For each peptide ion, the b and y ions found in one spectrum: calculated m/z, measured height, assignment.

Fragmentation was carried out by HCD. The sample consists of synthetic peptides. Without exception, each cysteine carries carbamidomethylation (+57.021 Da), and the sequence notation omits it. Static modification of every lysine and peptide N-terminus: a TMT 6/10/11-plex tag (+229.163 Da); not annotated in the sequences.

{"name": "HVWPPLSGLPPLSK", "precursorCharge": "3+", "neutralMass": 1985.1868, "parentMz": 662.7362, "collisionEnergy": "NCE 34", "m_z": [326.692, 337.226, 367.229, 375.218, 376.276, 385.752, 423.745, 463.308, 466.298, 480.287, 523.803, 552.314, 576.392, 652.377, 667.916, 673.445, 749.430, 770.497, 959.566, 1103.620, 1216.704], "int": [20, 150, 40, 210, 30, 1000, 20, 110, 140, 40, 10, 70, 60, 320, 30, 180, 10, 380, 10, 50, 90], "assignment": ["b3++", "y4++", "b1", "b4++", "y1", "y5++", "b5++", "y2", "b2", "b6++", "b7++", "b8++", "y3", "b3", "y11++", "y4", "b4", "y5", "b6", "b8", "b9"]}

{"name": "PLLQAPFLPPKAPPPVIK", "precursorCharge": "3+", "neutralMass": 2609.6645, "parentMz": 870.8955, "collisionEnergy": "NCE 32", "m_z": [343.244, 376.276, 391.771, 440.307, 489.360, 553.391, 654.444, 681.450, 685.481, 702.971, 751.497, 752.487, 782.534, 808.039, 831.031, 866.550, 879.586, 915.076, 930.100, 950.624, 965.618, 996.608, 1029.648, 1061.663, 1086.190, 1109.692, 1118.205, 1307.881, 1404.934, 1501.987, 1661.055, 1732.093], "int": [10, 101, 61, 202, 61, 151, 30, 212, 91, 51, 1000, 465, 162, 40, 232, 545, 616, 40, 182, 121, 71, 182, 40, 10, 30, 384, 20, 10, 71, 131, 10, 40], "assignment": ["y4++", "y1", "y5++", "b2", "y2", "b3", "y8++", "b4", "y4", "y9++", "y10++", "b5", "y5", "y11++", "b11++", "b12++", "y6", "b13++", "y13++", "y7", "y14++", "b7", "y15++", "b16++", "y16++", "b8", "b17++", "y8", "y9", "y10", "b11", "b12"]}

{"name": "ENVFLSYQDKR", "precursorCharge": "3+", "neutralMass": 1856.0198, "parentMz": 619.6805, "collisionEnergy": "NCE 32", "m_z": [175.119, 266.692, 324.206, 359.213, 388.235, 469.766, 473.256, 513.282, 532.377, 569.825, 572.324, 643.359, 647.404, 692.893, 719.393, 749.914, 775.462, 832.477, 841.961, 919.509, 938.526, 1025.558, 1082.572, 1138.642, 1285.710, 1325.657], "int": [125, 1000, 36, 71, 18, 36, 54, 54, 89, 36, 250, 71, 18, 54, 232, 161, 18, 107, 161, 107, 36, 54, 36, 36, 18, 286], "assignment": ["y1", "y2++", "y3++", "b1", "y4++", "y5++", "b2", "y6++", "y2", "y7++", "b3", "y8++", "y3", "y9++", "b4", "y10++", "y4", "b5", "b10++", "b6", "y5", "y6", "b7", "y7", "y8", "b9"]}